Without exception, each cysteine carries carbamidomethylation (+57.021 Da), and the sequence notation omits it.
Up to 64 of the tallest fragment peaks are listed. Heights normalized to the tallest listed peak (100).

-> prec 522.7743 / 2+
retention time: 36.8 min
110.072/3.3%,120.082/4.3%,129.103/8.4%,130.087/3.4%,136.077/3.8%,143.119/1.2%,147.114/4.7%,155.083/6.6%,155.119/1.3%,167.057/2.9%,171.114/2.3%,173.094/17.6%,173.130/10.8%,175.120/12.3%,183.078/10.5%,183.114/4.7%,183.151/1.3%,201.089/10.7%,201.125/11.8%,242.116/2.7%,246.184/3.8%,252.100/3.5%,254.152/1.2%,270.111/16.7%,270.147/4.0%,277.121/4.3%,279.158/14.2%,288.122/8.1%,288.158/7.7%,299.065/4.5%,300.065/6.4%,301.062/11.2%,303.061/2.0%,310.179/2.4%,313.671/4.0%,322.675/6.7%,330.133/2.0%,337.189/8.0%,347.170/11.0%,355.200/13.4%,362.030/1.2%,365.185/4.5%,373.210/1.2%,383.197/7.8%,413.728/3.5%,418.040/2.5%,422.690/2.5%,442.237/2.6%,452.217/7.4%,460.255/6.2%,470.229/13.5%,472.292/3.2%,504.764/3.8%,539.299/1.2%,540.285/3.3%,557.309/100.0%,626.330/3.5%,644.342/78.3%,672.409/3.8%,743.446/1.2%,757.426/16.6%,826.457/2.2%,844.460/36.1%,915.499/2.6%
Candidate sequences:
  Q[Deamidated]ASLSPLGDR - confident
Mods: deamidation on Q1 | Formula: C43H73N13O17 | Calculated monoisotopic mass: 1043.5247 Da | Precursor error: +8.9 ppm | Precursor neutral mass: 1043.534 Da | Residues the ladder does not order: G8-D9
What each peak is: [(143.119, "internal-LG-28"), (171.114, "internal-LG"), (173.094, "a2"), (173.130, "internal-SL-28"), (175.120, "y1"), (183.078, "b2-18"), (183.114, "internal-SL-18"), (201.089, "b2"), (201.125, "internal-SL"), (270.111, "b3-18"), (270.147, "internal-SLS-18"), (279.158, "y5^2+"), (288.122, "b3"), (288.158, "internal-SLS"), (313.671, "y6-18^2+"), (322.675, "y6^2+"), (347.170, "y3"), (355.200, "internal-SPLG"), (383.197, "b4-18"), (413.728, "y8-18^2+"), (460.255, "y4"), (470.229, "b5-18"), (539.299, "y5-18"), (540.285, "y5-17"), (557.309, "y5"), (626.330, "y6-18"), (644.342, "y6"), (757.426, "y7"), (844.460, "y8"), (915.499, "y9")]

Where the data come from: The sample analysed here came from Homo sapiens. How were the ions fragmented? By HCD.